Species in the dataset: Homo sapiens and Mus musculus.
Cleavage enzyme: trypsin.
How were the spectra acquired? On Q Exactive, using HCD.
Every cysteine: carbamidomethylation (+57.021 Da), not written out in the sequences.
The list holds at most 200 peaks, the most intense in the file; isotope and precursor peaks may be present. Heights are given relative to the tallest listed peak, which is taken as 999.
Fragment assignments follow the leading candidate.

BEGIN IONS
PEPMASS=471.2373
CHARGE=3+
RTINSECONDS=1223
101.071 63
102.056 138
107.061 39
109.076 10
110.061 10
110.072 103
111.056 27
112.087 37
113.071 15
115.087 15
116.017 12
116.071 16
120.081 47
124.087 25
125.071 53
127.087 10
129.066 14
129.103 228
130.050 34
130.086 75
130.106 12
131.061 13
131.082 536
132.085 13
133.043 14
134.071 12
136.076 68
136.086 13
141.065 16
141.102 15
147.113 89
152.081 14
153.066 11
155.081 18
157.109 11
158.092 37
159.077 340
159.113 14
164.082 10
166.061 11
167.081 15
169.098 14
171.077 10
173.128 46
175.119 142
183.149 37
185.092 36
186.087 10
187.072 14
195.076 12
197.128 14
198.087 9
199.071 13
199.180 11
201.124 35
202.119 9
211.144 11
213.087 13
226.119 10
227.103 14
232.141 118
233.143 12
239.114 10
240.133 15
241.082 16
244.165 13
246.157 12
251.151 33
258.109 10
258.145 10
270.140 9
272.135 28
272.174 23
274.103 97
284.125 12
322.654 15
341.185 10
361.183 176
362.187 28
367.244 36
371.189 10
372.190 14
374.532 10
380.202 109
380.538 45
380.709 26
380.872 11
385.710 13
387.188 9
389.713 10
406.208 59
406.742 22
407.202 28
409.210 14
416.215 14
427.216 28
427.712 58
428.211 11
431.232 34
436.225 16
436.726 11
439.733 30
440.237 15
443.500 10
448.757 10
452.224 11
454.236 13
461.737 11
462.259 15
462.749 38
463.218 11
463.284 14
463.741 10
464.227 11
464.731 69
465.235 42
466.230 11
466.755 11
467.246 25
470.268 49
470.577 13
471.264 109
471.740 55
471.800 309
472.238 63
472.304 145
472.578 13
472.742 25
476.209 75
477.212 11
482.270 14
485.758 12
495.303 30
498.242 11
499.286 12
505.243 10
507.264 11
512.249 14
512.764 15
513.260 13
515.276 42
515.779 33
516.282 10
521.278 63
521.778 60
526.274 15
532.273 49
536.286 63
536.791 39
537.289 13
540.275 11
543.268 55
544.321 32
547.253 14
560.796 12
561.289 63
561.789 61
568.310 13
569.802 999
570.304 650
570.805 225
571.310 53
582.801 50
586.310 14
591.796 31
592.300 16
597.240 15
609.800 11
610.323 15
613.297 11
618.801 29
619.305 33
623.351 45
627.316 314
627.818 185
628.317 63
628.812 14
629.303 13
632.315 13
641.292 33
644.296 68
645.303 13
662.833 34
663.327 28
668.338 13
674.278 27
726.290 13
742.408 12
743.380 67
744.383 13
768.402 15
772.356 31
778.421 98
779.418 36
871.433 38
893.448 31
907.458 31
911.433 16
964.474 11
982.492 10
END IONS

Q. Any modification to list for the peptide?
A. No modification to report.

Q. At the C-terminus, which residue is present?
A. Arginine, written R.

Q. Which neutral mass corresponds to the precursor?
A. 1410.690 Da, found by subtracting 1.00728 from the m/z and multiplying the difference by 3.

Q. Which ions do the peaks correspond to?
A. y1 +R = 175.119; y2 +G = 232.141; y3 +E = 361.183; y4 +D = 476.209; y5 +A = 547.253; y6 +P = 644.296; y6++ = 322.654; y7 +Q = 772.356; y8++ +R = 464.731; y9++ +I = 521.278; y10++ +P = 569.802; y10+++ = 380.202; y11++ +D = 627.316; y12++ +A = 662.833; b2 +SA = 159.077; b3 +D = 274.103; b7 = 768.402; y1-H2O = 157.109; y1-NH3 = 158.092; y8-NH3 = 911.433; y9-NH3++ = 512.764; y10-H2O++ = 560.796; y10-NH3++ = 561.289; y11-NH3++ = 618.801; b2-H2O = 141.065; b5-H2O = 466.230; a2 = 131.082; PA-CO internal = 141.102; PA internal = 169.098; PI-CO internal = 183.149; DP-CO internal = 185.092; AD internal = 187.072; PI internal = 211.144; DP internal = 213.087; QP internal = 226.119; ADP internal = 284.125; PIR internal = 367.244; DPIR internal = 482.270; PIRQ internal = 495.303; Q immonium = 101.071; E immonium = 102.056; R-NH3 immonium = 112.087; a2 isotope = 132.085; y2 isotope = 233.143; y3 isotope = 362.187; y10+++ isotope = 380.538; y10+++ 2nd isotope = 380.872; y8++ isotope = 465.235; y4 isotope = 477.212; y9++ isotope = 521.778; y10-NH3++ isotope = 561.789; y10++ isotope = 570.304; y10++ 2nd isotope = 570.805; y10++ 3rd isotope = 571.310; y11-NH3++ isotope = 619.305; y11++ isotope = 627.818; y11++ 2nd isotope = 628.317; y6 isotope = 645.303

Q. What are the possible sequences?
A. SADPIRQPADEGR, probability 0.99